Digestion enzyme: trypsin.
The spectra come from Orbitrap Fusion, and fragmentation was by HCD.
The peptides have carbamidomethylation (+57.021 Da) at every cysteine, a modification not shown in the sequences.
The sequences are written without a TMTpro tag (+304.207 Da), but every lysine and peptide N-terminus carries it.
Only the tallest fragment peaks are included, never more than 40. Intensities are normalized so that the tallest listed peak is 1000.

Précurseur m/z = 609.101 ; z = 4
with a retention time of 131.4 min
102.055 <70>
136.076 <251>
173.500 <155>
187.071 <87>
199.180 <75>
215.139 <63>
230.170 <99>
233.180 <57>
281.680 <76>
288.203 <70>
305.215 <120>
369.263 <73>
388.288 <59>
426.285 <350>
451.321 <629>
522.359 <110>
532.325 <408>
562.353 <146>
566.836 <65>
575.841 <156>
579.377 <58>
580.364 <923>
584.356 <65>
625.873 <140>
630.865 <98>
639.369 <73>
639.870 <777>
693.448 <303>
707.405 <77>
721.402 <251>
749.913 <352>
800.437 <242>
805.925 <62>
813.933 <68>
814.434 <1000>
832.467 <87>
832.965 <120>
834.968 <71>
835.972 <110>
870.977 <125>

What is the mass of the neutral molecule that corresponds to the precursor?
Take the m/z, subtract 1.00728, multiply what remains by 4, and you get 2432.375 Da.

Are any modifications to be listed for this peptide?
No, nothing to report.

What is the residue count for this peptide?
Length: 13 residues.

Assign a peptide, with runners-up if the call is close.
#1 KNPDSQYGELIEK - high

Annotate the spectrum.
imm. E = 102.055; imm. Y = 136.076; int(GE) = 187.071; y2-H2O²⁺ = 281.680; whole tag = 305.215; b1²⁺ = 369.263; b2²⁺ = 426.285; y1 = 451.321; b4²⁺ = 532.325; y2-H2O = 562.353; b5-H2O²⁺ = 566.836; b5²⁺ = 575.841; y2 = 580.364; b6-H2O²⁺ = 630.865; b6²⁺ = 639.870; y3 = 693.448; b7²⁺ = 721.402; b8²⁺ = 749.913; b9-NH3²⁺ = 805.925; b9²⁺ = 814.434; b10²⁺ = 870.977

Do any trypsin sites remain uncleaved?
1 missed, following K1.